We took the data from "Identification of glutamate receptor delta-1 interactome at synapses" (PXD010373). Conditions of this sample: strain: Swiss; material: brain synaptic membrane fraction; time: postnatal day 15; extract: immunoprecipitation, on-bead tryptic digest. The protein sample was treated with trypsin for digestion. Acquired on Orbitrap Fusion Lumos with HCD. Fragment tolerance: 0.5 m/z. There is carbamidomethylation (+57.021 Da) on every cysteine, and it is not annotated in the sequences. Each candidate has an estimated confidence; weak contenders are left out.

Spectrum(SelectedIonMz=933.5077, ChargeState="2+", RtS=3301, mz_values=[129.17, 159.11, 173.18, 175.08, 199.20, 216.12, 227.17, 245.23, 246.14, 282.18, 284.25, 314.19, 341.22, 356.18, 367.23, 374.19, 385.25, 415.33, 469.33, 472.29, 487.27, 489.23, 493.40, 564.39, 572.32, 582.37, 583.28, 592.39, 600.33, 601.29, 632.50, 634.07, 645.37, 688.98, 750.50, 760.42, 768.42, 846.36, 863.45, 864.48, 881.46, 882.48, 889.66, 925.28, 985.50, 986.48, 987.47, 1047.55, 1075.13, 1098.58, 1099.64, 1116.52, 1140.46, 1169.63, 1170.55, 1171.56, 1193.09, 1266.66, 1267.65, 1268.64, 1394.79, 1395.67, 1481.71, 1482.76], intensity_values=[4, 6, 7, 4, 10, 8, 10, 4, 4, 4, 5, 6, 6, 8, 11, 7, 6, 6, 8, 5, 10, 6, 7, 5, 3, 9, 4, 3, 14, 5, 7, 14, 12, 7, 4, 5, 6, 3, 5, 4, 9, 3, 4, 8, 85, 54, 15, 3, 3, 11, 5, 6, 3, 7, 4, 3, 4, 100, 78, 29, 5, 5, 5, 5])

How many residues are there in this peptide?
Its length is 18 residues.

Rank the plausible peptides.
LISASQPALPQDGAQTLR
Posterior probability: 99%

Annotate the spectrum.
175.08	y1
645.37	y6
760.42	y7
985.50	y9
493.40	y9²⁺
1098.58	y10
1169.63	y11
1266.66	y12
634.07	y12²⁺
1394.79	y13
1481.71	y14
227.17	b2
314.19	b3
385.25	b4
472.29	b5
600.33	b6
768.42	b8
881.46	b9
367.23	b4-H2O
582.37	b6-H2O
750.50	b8-H2O
863.45	b9-H2O
199.20	a2
572.32	a6
601.29	b6 iso1
882.48	b9 iso1
986.48	y9 iso1
1099.64	y10 iso1
1170.55	y11 iso1
1267.65	y12 iso1
1395.67	y13 iso1
1482.76	y14 iso1